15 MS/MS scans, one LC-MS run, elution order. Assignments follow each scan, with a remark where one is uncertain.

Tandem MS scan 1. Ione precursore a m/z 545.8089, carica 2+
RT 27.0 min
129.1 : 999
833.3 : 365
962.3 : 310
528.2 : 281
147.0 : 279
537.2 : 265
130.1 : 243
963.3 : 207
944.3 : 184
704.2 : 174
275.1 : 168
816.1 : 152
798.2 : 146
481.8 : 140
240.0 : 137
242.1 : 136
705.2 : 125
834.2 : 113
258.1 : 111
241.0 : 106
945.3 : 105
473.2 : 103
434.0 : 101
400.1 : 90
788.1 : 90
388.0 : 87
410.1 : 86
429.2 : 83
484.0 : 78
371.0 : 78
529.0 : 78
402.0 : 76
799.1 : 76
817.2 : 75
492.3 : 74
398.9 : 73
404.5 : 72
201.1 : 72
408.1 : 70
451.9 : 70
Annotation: 147.0 y1+, 275.1 y2+, 388.0 y3+, 704.2 y7+, 833.3 y8+, 962.3 y9+, 481.8 y9++, 816.1 b8+, 944.3 b9+, 371.0 y3-NH3+, 408.1 y8-H2O++, 240.0 b2-H2O+, 798.2 b8-H2O+, 129.1 y1-H2O+ or y2-H2O++, 258.1 b2+ or y2-NH3+, 528.2 y5-H2O+ or b5-NH3+, 817.2 b8+ M+1, 834.2 y8+ M+1, 945.3 b9+ M+1, 963.3 y9+ M+1
Rank 1: KEEGTGTLKK
Probability correct: 99%
Competing matches: nothing close

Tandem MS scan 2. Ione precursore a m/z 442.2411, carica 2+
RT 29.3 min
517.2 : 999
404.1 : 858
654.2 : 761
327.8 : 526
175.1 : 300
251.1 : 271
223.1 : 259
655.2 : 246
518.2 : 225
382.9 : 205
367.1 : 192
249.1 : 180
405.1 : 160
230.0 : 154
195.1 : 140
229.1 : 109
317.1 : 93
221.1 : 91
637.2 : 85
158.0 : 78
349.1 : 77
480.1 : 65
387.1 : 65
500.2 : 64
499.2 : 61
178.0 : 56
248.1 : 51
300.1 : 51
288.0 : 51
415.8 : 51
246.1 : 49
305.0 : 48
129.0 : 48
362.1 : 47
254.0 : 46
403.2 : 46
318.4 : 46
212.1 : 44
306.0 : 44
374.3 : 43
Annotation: 175.1 y1+, 246.1 y2+, 317.1 y3+, 404.1 y4+, 517.2 y5+, 654.2 y6+, 327.8 y6++, 230.0 b2+, 367.1 b3+, 480.1 b4+, 158.0 y1-NH3+, 229.1 y2-NH3+, 300.1 y3-NH3+, 387.1 y4-NH3+, 499.2 y5-H2O+, 500.2 y5-NH3+, 637.2 y6-NH3+, 382.9 y7-H2O++, 212.1 b2-H2O+, 349.1 b3-H2O+, 405.1 y4+ M+1, 518.2 y5+ M+1, 655.2 y6+ M+1
Rank 1: TQHLSAAR
Probability correct: 99%
Competing matches: nothing close

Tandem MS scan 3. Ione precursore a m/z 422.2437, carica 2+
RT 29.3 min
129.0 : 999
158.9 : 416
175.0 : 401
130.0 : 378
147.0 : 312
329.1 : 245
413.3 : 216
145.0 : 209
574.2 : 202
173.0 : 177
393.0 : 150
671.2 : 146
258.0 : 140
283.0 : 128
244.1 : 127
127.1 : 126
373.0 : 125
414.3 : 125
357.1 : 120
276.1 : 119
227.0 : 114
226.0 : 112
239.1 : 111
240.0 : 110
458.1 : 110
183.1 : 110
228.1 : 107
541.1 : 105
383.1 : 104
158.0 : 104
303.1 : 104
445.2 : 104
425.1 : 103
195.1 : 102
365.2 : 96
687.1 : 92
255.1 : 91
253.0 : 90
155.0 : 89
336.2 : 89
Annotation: no ion series assigned
Rank 1: no confident match

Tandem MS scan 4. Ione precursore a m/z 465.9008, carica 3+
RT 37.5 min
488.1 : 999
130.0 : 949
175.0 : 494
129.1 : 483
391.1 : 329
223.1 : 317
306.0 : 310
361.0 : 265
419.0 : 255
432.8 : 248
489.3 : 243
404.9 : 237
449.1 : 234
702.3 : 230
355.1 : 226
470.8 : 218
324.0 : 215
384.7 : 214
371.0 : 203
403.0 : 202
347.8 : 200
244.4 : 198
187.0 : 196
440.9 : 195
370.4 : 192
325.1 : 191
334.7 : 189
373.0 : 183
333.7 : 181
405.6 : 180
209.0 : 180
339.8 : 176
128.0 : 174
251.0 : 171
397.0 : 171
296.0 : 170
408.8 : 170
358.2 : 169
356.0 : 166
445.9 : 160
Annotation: 403.0 y8++, 223.1 b4++, 129.1 y1-H2O+
Rank 1: M[+15.9949]SIPM[+15.9949]DGTAVITK
Probability correct: 45%
Competing matches: nothing close

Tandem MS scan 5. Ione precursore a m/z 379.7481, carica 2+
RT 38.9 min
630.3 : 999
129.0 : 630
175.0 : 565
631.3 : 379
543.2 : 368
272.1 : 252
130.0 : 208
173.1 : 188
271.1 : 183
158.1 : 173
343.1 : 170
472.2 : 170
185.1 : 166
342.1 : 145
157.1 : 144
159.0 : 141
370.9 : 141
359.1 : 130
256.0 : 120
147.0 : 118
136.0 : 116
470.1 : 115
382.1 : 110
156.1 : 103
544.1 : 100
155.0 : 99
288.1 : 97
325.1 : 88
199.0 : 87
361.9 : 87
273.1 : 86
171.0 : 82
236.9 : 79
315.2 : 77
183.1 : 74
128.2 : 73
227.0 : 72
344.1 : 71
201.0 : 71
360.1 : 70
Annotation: 175.0 y1+, 288.1 y2+, 359.1 y3+, 472.2 y4+, 543.2 y5+, 272.1 y5++, 630.3 y6+, 157.1 y1-H2O+, 271.1 y2-NH3+, 342.1 y3-NH3+, 199.0 b2-NH3+, 382.1 b4-H2O+, 370.9 p-H2O++, 544.1 y5+ M+1, 631.3 y6+ M+1
Rank 1: KSALALR
Probability correct: 99%
Competing matches: nothing close

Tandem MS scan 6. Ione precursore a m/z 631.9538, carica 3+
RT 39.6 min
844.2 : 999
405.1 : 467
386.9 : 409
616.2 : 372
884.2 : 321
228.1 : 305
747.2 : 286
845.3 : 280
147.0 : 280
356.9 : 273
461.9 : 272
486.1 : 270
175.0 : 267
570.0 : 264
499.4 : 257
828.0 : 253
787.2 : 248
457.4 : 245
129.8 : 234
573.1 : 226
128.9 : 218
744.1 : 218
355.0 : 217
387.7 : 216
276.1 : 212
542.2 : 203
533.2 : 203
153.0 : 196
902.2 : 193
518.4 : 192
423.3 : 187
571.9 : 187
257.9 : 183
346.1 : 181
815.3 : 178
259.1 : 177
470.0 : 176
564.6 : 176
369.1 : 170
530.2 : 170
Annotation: 147.0 y1+, 346.1 y3+, 518.4 y5+, 844.2 y8+, 616.2 b5+, 744.1 b6+, 815.3 b7+, 902.2 b8+, 884.2 b8-H2O+, 564.6 b10-H2O++, 787.2 a7+, 257.9 a2+ or y2-NH3+, 747.2 y7+ or y14++, 845.3 y8+ M+1
Rank 1: ERNTDQASM[+15.9949]PDNTAAQK selected as M+1
Probability correct: 90%
Competing matches: nothing close

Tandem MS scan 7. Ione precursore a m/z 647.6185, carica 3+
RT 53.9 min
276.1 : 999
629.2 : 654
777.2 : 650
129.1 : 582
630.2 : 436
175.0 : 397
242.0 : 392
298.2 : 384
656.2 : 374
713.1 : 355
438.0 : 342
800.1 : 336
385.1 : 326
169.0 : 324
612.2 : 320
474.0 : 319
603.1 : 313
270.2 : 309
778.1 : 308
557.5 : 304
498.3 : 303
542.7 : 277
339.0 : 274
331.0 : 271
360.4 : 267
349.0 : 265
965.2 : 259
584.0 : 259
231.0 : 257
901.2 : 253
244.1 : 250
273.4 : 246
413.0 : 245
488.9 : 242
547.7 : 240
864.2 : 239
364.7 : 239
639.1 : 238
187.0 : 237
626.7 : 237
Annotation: 777.2 y7+, 864.2 y8+, 965.2 y9+, 547.7 y10++, 187.0 b2+, 488.9 b10++, 129.1 y1-H2O+, 169.0 b2-H2O+, 385.1 b4-H2O+, 778.1 y7+ M+1
Rank 1: EGESASNATETSGPDM[+15.9949]TIK
Probability correct: 90%
Competing matches: nothing close

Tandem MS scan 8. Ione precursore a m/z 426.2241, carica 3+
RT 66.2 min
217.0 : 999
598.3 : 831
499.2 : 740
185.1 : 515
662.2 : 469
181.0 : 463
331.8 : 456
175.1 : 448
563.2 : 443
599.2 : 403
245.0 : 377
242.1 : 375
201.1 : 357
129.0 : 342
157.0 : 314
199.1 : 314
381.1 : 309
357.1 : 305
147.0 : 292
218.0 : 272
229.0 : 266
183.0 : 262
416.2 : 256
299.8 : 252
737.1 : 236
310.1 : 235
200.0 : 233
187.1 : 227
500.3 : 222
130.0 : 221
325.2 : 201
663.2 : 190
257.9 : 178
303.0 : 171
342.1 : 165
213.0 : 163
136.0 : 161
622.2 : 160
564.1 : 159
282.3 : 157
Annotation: 175.1 y1+, 303.0 y2+, 416.2 y3+, 563.2 y4+, 282.3 y4++, 662.2 y5+, 331.8 y5++, 245.0 b2+, 157.0 y1-H2O+, 217.0 a2+, 564.1 y4+ M+1, 663.2 y5+ M+1
Rank 1: DEEGAIVM[+15.9949]LKR
Probability correct: 99%
Competing matches: nothing close

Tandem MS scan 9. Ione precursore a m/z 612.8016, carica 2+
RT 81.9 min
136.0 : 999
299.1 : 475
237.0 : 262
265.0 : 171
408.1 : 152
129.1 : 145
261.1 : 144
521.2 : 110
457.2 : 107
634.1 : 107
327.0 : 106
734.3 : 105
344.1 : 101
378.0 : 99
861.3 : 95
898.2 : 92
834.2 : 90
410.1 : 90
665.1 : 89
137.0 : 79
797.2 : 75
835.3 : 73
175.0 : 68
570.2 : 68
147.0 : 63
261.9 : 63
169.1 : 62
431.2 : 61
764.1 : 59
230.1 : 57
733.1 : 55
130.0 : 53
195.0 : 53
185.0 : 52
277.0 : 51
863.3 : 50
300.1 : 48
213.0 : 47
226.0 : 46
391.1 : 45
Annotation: 147.0 y1+, 261.1 y2+, 408.1 y3+, 521.2 y4+, 634.1 y5+, 797.2 y6+, 327.0 b2+, 391.1 y3-NH3+, 410.1 b3-H2O+, 299.1 a2+
Rank 1: YYTYLIM[+15.9949]NK
Probability correct: 90%
Competing matches: nothing close

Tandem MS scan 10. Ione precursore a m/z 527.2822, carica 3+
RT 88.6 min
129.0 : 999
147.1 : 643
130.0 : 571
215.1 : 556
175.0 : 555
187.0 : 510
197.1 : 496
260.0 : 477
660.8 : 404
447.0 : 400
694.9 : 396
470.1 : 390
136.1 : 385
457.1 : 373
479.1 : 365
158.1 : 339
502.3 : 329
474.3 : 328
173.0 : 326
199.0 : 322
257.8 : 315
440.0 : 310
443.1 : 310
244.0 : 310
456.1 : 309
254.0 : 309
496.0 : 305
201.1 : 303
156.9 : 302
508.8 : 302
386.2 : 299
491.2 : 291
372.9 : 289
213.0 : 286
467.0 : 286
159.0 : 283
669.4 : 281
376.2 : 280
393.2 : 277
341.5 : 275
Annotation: no ion series assigned
Rank 1: not identified

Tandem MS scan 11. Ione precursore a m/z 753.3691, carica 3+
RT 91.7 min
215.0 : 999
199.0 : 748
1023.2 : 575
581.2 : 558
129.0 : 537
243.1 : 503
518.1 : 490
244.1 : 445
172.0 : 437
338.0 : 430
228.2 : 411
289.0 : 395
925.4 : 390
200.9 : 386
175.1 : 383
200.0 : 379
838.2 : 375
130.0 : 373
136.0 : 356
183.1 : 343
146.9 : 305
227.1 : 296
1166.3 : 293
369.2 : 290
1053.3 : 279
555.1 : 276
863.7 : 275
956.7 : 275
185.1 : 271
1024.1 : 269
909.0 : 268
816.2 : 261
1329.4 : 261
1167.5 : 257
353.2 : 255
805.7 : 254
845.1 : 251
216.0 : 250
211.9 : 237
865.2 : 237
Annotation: 175.1 y1+, 338.0 y2+, 581.2 y5+, 838.2 y8+, 925.4 y9+, 1053.3 y10+, 1166.3 y11+, 1329.4 y12+, 227.1 b2+, 199.0 a2+, 136.0 imm. Y
Rank 1: LIDQYGTHYLQSGSLGGEYR selected as M+1
Probability correct: 90%
Competing matches: nothing close

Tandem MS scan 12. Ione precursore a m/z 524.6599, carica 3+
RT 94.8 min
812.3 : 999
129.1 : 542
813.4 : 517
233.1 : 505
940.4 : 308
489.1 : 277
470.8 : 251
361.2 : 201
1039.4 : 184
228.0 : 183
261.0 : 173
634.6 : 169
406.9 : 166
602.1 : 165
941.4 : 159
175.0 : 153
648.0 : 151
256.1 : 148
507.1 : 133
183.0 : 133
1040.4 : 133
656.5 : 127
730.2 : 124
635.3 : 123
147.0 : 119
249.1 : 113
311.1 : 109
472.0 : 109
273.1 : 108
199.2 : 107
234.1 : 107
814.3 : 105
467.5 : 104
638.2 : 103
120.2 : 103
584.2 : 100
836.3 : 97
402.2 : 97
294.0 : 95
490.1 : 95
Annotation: no ion series assigned
Rank 1: unassigned

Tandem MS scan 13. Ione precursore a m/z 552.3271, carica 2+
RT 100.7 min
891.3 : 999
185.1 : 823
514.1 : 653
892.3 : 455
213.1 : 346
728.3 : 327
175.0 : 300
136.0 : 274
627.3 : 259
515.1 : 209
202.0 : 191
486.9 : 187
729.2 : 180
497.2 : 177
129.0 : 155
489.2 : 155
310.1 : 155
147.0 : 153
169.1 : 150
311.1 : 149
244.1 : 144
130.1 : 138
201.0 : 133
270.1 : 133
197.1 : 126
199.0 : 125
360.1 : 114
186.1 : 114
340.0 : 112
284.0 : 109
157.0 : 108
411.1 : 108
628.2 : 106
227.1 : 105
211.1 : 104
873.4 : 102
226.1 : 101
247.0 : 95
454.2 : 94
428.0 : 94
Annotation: 175.0 y1+, 514.1 y4+, 627.3 y5+, 728.3 y6+, 891.3 y7+, 213.1 b2+, 157.0 y1-H2O+, 497.2 y4-NH3+, 873.4 y7-H2O+, 185.1 a2+, 136.0 imm. Y, 515.1 y4+ M+1, 628.2 y5+ M+1, 729.2 y6+ M+1, 892.3 y7+ M+1
Rank 1: LVYTLPLER
Probability correct: 99%
Competing matches: nothing close

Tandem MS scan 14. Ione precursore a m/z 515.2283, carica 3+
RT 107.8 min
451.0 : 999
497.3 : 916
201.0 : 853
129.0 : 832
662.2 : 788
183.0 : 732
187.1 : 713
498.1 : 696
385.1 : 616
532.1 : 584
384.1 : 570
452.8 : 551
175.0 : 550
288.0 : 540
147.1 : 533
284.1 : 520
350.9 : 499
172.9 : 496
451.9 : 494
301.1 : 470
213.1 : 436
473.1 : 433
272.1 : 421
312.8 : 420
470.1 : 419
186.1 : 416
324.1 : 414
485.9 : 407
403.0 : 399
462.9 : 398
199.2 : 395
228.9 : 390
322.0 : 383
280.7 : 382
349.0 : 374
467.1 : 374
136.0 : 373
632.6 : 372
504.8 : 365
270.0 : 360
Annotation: 147.1 y1+, 504.8 y10++
Rank 1: WSDM[+15.9949]SGDSSATQKK
Probability correct: 90%
Competing matches: nothing close

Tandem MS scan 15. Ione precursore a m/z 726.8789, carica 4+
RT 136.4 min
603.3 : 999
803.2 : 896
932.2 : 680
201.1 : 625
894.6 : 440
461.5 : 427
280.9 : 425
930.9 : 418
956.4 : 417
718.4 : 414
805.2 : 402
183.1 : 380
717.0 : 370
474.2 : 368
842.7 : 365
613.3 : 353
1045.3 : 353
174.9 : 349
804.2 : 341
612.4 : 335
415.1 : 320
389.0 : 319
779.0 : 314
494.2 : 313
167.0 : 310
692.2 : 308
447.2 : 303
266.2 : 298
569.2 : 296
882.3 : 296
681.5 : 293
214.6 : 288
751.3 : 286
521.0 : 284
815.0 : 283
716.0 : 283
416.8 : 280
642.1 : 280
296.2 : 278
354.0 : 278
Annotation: no ion series assigned
Rank 1: unidentified

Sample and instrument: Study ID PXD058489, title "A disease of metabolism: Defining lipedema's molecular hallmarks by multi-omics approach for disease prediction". The analysed material came from Homo sapiens. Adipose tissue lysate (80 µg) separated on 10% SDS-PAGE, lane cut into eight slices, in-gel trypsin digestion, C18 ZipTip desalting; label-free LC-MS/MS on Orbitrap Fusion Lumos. Recorded for this sample: run type: fraction series; material: subcutaneous adipose tissue; fraction: gel slice 1. Cleaved with trypsin. Acquired on Orbitrap Fusion Lumos. MS2 resolution: low (0.5 m/z tolerance).